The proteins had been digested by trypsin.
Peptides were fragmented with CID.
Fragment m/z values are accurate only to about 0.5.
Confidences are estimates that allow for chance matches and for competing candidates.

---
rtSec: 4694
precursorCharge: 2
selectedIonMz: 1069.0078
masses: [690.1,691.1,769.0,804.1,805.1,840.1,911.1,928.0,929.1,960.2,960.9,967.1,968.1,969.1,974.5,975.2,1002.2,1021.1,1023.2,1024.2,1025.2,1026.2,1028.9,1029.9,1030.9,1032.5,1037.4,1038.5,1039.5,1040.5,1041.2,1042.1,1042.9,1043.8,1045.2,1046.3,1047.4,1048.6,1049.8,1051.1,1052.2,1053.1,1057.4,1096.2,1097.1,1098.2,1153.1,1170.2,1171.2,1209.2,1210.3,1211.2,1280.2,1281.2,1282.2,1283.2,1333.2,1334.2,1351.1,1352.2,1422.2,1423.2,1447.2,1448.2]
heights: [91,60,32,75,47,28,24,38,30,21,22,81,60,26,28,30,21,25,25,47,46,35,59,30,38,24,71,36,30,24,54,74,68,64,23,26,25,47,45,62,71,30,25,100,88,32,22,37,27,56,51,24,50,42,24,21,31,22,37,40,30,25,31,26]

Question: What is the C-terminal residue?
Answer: It is arginine (R).

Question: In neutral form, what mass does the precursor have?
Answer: First m/z − 1.00728, then × 2: 2136.001 Da.

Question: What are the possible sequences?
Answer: GIDENWAAALEYNPEAFAR
Certainty: 99%

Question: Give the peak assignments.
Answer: y6 (690.1) | y7 (804.1) | y7 isotope (805.1) | b8-NH3 (840.1) | b9-NH3 (911.1) | b9 (928.0) | y8 (967.1) | y8 isotope (968.1) | b10-H2O (1023.2) | b10 (1041.2) | y9 (1096.2) | y9 isotope (1097.1) | b11 (1170.2) | b11 isotope (1171.2) | y10 (1209.2) | y10 isotope (1210.3) | y11 (1280.2) | y11 isotope (1281.2)

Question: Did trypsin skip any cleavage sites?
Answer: No, none.

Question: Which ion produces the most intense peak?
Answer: The peak at m/z 1096.2 comes from y9, that is, the last 9 residues (EYNPEAFAR), charge 1+.